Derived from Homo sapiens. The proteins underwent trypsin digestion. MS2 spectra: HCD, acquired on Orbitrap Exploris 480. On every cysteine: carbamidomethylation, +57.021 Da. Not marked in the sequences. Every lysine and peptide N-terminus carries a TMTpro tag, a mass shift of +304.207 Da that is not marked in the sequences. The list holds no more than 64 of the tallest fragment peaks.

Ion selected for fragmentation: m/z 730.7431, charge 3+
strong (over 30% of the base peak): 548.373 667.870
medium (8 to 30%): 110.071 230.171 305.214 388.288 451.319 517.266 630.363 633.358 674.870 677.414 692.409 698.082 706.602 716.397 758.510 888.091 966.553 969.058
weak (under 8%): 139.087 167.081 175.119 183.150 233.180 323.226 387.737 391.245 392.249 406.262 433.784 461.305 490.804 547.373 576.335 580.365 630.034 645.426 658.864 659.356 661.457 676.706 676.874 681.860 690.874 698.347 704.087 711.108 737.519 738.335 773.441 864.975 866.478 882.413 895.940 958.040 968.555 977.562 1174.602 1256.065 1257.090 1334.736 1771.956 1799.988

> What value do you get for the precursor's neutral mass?
Mass (neutral) 2189.207 Da, computed as (m/z − 1.00728) × 3.

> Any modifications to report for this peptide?
Yes, report phosphorylation on S7.

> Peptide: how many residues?
11 residues long.

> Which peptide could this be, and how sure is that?
KENGNNS[+79.9663]PLPK
Confidence: confident

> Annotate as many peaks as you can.
548.373 -> y2, 667.870 -> b7-H3PO4++, 451.319 -> y1, 758.510 -> y4, 305.214 -> tag ion, 698.082 -> precursor-H3PO4+++, 633.358 -> b6++, 716.397 -> b8-H3PO4++, 576.335 -> b5++, 737.519 -> b1, 661.457 -> y3, 433.784 -> b2++, 1334.736 -> b7-H3PO4, 490.804 -> b3++

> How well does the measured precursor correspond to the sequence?
Expected m/z 730.7415; deviation +2.2 ppm.

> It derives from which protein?
Protein FAM117B (FAM117B, Q6P1L5), residues 443 to 453.

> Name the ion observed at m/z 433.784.
It is b2++ at m/z 433.784: the first 2 residues (KE), charge 2+.